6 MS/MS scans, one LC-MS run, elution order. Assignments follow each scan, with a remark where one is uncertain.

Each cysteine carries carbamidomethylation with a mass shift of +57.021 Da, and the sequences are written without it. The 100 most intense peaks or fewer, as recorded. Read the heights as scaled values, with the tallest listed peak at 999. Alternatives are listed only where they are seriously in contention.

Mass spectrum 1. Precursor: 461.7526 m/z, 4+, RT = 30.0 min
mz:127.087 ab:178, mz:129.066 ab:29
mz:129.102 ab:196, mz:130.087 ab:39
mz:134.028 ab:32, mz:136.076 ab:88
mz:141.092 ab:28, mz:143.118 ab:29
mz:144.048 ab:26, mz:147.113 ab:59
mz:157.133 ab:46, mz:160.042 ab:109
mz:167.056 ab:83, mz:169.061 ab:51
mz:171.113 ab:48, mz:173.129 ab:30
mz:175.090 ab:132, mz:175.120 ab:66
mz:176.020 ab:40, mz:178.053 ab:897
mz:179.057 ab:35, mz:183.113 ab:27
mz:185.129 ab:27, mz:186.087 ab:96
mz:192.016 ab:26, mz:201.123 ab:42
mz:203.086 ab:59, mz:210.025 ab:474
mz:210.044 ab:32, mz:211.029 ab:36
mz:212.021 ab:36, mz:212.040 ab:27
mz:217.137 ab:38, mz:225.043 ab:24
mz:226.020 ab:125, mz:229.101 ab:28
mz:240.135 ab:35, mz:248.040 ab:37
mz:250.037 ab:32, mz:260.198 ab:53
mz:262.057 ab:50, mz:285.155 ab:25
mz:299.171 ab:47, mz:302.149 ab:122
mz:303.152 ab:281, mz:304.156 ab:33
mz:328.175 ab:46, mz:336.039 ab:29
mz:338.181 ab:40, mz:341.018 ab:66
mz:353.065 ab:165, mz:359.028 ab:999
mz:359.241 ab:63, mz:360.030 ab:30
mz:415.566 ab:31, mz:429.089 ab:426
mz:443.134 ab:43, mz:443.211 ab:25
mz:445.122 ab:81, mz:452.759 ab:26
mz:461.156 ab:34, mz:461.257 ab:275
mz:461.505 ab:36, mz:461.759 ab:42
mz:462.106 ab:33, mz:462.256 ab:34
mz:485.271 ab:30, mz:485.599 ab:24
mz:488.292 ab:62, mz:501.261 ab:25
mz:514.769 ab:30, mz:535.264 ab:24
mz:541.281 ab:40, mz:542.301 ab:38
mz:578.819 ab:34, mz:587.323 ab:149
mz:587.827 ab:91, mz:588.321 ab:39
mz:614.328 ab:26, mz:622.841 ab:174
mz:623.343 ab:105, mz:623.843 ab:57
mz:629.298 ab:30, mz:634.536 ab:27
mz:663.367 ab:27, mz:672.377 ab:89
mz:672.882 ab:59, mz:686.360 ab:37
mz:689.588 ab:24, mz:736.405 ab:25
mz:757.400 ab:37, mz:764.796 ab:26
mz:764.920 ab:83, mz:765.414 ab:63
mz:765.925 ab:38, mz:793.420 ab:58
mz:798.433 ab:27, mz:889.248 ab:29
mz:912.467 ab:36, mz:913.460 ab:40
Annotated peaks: 147.113 = y1, 260.198 = y2, 488.292 = y4, 587.323 = y11^2, 622.841 = y12^2, 415.566 = y12^3, 672.377 = y13^2, 736.405 = y14^2, 764.920 = y15^2, 203.086 = b2, 129.102 = y1-H2O, 130.087 = y1-NH3, 578.819 = y11-NH3^2, 614.328 = y12-NH3^2, 663.367 = y13-H2O^2, 541.281 = b12-H2O^2, 175.090 = a2, 587.827 = y11^2 13C, 623.343 = y12^2 13C, 623.843 = y12^2 13C2, 672.882 = y13^2 13C, 765.414 = y15^2 13C
ID: AMIGQVAGGGRTEKPMLK
Confidence in the match: 0.90
Monoisotopic mass: 1842.9808 Da
Precursor neutral mass: 1842.981 Da

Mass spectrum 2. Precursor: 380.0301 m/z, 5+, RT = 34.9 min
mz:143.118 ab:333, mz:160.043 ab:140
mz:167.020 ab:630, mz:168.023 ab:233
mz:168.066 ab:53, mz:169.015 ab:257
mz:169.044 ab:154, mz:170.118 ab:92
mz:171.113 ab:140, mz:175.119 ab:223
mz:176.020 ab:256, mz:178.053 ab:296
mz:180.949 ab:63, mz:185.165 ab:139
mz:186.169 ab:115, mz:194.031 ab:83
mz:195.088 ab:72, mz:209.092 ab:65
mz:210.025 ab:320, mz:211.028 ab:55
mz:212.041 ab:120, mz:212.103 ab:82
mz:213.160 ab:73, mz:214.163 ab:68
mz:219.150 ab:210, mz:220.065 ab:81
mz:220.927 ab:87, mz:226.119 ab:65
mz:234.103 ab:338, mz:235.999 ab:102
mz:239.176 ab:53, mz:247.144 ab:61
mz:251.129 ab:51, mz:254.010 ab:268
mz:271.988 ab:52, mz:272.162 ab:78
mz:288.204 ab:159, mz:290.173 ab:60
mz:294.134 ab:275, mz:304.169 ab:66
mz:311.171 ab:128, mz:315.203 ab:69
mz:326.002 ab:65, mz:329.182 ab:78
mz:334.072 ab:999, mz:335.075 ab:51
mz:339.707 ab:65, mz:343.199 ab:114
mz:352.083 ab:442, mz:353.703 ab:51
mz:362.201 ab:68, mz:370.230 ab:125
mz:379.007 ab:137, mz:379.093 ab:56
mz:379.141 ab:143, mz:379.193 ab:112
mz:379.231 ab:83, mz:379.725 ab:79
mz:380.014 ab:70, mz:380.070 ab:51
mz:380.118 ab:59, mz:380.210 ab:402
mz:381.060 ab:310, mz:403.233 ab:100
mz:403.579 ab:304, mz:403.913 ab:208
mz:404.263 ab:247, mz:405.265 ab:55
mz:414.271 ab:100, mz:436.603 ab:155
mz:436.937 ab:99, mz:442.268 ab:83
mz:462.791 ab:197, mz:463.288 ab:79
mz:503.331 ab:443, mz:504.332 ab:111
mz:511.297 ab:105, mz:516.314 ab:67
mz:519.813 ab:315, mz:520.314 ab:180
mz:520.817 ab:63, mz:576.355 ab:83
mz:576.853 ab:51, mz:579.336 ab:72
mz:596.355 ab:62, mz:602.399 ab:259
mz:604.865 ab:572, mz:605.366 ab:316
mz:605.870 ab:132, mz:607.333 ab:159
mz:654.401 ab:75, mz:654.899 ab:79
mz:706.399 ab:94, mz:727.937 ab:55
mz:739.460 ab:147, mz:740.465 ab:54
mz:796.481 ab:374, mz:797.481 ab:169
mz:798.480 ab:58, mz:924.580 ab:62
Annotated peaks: 175.119 = y1, 404.263 = y3, 503.331 = y4, 602.399 = y5, 739.460 = y6, 370.230 = y6^2, 796.481 = y7, 924.580 = y8, 462.791 = y8^2, 519.813 = y9^2, 576.355 = y10^2, 604.865 = y11^2, 403.579 = y11^3, 654.401 = y12^2, 436.603 = y12^3, 727.937 = y13^2, 171.113 = b2, 272.162 = b3, 329.182 = b4, 442.268 = b5, 579.336 = b12^2, 511.297 = y9-NH3^2, 596.355 = y11-NH3^2, 311.171 = b4-H2O, 143.118 = a2, 414.271 = a5, 304.169 = int FVG, 343.199 = int ATGL, 403.913 = y11^3 13C, 405.265 = y3 13C, 436.937 = y12^3 13C, 504.332 = y4 13C, 520.314 = y9^2 13C, 520.817 = y9^2 13C2, 576.853 = y10^2 13C, 605.366 = y11^2 13C, 605.870 = y11^2 13C2, 654.899 = y12^2 13C, 740.465 = y6 13C, 797.481 = y7 13C, 798.480 = y7 13C2
ID: VATGLFVGLNKGHVVTKR
Confidence in the match: 0.99
Monoisotopic mass: 1895.1105 Da
Precursor neutral mass: 1895.114 Da

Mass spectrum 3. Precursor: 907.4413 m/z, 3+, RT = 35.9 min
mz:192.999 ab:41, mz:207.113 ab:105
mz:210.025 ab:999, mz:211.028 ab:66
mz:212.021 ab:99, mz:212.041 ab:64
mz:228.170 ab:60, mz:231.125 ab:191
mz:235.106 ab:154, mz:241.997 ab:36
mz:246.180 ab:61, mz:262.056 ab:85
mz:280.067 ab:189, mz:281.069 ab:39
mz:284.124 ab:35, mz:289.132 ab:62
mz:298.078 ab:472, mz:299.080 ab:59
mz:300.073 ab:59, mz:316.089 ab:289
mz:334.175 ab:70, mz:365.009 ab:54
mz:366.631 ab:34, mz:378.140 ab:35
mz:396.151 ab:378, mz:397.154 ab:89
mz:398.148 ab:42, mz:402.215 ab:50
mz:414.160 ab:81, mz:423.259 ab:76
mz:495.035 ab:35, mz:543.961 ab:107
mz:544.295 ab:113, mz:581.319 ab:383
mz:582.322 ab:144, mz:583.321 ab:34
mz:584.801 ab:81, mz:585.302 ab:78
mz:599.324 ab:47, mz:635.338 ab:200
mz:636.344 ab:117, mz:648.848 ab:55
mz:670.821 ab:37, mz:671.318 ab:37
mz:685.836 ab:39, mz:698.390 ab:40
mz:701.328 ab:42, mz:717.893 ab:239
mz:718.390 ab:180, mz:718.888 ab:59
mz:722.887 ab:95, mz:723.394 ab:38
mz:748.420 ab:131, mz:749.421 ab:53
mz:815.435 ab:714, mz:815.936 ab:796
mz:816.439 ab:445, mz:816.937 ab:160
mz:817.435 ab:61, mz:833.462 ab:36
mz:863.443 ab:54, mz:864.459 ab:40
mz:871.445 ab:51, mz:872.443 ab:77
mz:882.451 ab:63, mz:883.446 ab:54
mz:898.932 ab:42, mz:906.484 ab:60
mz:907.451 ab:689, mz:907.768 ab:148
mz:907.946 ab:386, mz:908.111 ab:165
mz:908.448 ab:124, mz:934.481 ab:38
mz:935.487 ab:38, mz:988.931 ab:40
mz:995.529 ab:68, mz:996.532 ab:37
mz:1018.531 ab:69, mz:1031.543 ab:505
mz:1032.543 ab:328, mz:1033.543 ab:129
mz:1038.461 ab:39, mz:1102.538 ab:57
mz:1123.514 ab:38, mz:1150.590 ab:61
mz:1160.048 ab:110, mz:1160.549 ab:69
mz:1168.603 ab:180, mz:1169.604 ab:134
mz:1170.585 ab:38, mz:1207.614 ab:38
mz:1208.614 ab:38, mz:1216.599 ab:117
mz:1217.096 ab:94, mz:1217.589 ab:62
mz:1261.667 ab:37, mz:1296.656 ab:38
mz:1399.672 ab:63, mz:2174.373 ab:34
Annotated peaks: 246.180 = y2, 722.887 = y13^2, 872.443 = y16^2, 1102.538 = y20^2, 1160.048 = y21^2, 1216.599 = y22^2, 289.132 = b2, 402.215 = b3, 988.931 = b17^2, 1038.461 = b18^2, 228.170 = y2-H2O, 863.443 = y16-H2O^2, 701.328 = b6-H2O, 723.394 = y13^2 13C, 1160.549 = y21^2 13C, 1217.096 = y22^2 13C, 1217.589 = y22^2 13C2
ID: CKLDTTEESPDERENTAVVSNVVK
Confidence in the match: 0.90
Monoisotopic mass: 2719.2971 Da
Precursor neutral mass: 2719.302 Da

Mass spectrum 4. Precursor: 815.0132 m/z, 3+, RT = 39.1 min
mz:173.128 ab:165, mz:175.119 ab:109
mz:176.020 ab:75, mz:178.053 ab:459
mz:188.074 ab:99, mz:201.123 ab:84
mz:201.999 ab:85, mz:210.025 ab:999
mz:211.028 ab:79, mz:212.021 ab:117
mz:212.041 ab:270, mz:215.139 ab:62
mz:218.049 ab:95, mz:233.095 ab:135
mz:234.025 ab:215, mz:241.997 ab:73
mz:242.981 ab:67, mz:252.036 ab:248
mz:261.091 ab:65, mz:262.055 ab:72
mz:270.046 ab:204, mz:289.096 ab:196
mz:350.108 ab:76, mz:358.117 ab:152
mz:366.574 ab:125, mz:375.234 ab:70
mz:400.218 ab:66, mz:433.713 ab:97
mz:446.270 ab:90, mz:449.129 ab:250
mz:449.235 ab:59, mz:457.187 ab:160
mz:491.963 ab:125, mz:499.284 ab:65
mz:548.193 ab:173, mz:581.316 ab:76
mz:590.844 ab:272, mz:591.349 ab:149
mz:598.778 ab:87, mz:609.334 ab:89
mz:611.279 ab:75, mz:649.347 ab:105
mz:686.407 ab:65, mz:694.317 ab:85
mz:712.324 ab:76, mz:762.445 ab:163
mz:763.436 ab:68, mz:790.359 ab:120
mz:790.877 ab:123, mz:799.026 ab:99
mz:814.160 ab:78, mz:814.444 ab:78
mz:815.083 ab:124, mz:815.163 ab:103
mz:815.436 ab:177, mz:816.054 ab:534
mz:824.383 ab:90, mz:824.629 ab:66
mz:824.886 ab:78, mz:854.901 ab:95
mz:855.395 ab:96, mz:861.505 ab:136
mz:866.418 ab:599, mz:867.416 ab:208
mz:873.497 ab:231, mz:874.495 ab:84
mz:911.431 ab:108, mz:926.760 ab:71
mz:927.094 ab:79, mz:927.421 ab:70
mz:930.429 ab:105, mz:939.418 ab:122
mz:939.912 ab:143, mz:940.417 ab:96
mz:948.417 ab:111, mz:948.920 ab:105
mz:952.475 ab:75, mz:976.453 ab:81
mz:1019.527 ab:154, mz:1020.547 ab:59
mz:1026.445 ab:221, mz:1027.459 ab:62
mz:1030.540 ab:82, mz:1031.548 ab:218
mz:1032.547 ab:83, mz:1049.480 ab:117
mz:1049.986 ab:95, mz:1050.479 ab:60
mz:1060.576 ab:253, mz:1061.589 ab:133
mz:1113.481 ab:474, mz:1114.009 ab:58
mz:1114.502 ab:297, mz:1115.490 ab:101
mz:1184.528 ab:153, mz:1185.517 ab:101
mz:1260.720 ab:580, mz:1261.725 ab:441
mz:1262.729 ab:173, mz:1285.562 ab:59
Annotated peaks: 175.119 = y1, 375.234 = y3, 446.270 = y4, 609.334 = y5, 866.418 = y7, 433.713 = y7^2, 1026.445 = y8, 1113.481 = y9, 1184.528 = y10, 1285.562 = y11, 948.417 = y18^2, 289.096 = b2, 449.129 = b3, 548.193 = b4, 939.418 = y18-H2O^2, 867.416 = y7 13C, 939.912 = y18-H2O^2 13C, 940.417 = y18-H2O^2 13C2, 948.920 = y18^2 13C
ID: CQCVPPGTSGNTASCPCYASIR
Confidence in the match: 0.99
Monoisotopic mass: 2442.0185 Da
Precursor neutral mass: 2442.018 Da

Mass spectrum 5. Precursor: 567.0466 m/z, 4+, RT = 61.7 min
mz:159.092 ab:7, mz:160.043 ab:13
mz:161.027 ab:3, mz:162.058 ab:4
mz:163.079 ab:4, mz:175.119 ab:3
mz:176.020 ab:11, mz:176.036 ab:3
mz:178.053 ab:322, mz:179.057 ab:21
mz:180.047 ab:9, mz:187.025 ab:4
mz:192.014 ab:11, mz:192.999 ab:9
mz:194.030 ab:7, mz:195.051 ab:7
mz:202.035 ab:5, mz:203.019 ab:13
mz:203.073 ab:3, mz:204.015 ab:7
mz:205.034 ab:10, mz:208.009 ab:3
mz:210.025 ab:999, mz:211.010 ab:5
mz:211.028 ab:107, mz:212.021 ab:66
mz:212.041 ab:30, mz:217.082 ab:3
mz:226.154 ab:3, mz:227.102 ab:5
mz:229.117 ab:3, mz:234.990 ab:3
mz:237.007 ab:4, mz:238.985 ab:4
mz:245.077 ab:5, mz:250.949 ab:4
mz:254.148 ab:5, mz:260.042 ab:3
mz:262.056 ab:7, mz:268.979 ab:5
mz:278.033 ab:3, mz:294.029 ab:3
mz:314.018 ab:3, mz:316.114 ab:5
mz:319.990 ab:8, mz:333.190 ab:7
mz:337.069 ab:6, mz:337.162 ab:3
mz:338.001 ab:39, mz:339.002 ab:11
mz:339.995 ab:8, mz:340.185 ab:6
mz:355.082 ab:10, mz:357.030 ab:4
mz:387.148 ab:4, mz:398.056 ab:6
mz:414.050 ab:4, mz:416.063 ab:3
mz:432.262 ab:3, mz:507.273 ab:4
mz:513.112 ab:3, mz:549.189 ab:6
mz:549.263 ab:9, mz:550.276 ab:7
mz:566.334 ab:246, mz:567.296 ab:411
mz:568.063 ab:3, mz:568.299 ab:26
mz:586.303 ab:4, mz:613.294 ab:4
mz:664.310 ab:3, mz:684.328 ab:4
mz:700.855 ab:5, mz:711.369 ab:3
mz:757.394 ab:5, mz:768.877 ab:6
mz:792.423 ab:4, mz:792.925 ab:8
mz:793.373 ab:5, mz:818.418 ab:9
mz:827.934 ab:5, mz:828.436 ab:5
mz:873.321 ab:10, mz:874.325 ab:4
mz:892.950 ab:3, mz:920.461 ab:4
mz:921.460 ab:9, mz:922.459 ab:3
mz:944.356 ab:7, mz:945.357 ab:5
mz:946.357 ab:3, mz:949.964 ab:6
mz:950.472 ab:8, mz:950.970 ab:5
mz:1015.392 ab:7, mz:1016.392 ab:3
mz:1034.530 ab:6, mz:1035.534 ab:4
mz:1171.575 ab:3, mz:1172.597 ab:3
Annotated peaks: 175.119 = y1, 550.276 = y4, 793.373 = y6, 921.460 = y7, 1034.530 = y8, 586.303 = y9^2, 792.423 = y13^2, 827.934 = y14^2, 949.964 = y16^2, 254.148 = b3, 792.925 = b15-NH3^2, 226.154 = a3, 828.436 = y14^2 13C, 922.459 = y7 13C, 950.472 = y16^2 13C, 950.970 = y16^2 13C2, 1035.534 = y8 13C
ID: GPVIDEAALVEHLKENPMFR
Confidence in the match: 0.60
Alternatives: other 0.40
Precursor neutral mass: 2264.157 Da

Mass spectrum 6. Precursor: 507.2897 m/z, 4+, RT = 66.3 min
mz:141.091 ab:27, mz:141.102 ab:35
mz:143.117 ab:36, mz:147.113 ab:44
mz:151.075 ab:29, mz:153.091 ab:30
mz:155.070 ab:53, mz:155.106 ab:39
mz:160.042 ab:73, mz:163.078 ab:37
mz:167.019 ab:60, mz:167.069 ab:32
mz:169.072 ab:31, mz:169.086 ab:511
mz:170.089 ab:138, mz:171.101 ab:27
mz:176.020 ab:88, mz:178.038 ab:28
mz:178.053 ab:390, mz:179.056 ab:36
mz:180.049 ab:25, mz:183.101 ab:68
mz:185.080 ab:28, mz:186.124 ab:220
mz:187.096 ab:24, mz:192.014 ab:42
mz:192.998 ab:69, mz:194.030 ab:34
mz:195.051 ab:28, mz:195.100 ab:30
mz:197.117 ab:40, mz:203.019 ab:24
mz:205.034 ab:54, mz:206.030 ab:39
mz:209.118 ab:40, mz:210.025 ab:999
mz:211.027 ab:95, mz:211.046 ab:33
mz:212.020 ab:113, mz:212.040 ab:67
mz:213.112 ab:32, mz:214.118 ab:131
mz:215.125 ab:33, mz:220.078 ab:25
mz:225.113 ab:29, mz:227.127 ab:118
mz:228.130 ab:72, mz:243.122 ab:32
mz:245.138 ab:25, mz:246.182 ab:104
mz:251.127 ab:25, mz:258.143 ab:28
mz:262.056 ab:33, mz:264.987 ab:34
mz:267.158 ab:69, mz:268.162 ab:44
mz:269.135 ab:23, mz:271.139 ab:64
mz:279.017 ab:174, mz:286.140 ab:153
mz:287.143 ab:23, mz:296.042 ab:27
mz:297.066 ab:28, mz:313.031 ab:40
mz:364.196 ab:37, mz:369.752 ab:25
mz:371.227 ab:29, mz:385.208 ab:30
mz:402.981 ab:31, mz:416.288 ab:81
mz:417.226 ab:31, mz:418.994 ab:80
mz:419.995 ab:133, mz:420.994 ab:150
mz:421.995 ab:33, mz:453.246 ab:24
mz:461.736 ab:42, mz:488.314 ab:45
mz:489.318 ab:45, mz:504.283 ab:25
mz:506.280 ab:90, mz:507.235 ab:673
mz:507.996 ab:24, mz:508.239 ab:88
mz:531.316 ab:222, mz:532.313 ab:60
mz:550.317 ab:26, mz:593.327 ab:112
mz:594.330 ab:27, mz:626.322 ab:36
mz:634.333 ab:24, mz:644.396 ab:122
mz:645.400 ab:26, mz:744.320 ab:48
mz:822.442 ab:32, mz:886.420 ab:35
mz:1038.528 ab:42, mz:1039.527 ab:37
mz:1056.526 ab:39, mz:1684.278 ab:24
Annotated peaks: 147.113 = y1, 246.182 = y2, 416.288 = y4, 531.316 = y5, 644.396 = y6, 214.118 = b2, 271.139 = b3, 461.736 = b9^2, 626.322 = b12-H2O^2, 186.124 = a2, 645.400 = y6 13C
ID: NVGIGKDHTIFSLIDGLVK
Confidence in the match: 0.99
Monoisotopic mass: 2025.1259 Da
Precursor neutral mass: 2025.130 Da

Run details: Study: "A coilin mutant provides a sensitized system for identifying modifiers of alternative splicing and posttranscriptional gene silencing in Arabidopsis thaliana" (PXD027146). The sample analysed here came from Arabidopsis thaliana. Experimental condition: strain: Col-0; material: seedlings; time: 2 weeks old. Protein cleavage by trypsin. The mass spectrometer used was Q Exactive, with HCD as the fragmentation method.